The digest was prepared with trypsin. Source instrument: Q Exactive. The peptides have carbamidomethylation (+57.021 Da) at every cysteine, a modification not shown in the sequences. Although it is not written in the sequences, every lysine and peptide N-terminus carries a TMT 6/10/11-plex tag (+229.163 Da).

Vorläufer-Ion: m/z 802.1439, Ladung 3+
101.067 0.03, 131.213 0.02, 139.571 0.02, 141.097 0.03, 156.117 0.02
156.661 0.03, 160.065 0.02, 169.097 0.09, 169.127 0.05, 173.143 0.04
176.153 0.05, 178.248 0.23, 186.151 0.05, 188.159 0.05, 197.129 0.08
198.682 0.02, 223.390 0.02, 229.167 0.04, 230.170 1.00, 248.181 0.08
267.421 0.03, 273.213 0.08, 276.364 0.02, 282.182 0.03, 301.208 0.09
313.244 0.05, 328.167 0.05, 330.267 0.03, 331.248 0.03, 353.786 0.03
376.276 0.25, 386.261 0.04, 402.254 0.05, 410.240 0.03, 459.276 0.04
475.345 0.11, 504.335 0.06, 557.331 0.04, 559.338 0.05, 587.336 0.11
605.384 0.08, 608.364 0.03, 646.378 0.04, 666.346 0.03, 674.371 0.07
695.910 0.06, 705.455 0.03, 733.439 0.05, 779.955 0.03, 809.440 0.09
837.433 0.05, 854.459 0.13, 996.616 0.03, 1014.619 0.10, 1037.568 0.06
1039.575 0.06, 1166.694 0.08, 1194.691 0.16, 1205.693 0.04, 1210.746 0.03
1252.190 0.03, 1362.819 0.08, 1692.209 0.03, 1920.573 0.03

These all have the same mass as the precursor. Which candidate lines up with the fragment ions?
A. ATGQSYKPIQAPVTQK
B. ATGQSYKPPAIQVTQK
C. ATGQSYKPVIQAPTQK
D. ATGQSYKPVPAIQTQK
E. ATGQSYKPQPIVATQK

Answer D: ATGQSYKPVPAIQTQK.

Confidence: very high, 99%
Marked peaks:
tag ion 230.170
a1 273.213
internal PAI 282.182
b1 301.208
y1 376.276
b2 402.254
internal PAIQ 410.240
b3 459.276
y2 504.335
a4 559.338
b4 587.336
y3 605.384
internal SYK 608.364
b8 2+ 646.378
b5 674.371
b9 2+ 695.910
y4 733.439
b11 2+ 779.955
a6 809.440
b6 837.433
y7-H2O 996.616
y7 1014.619
a7 1166.694
b7 1194.691
y9 1210.746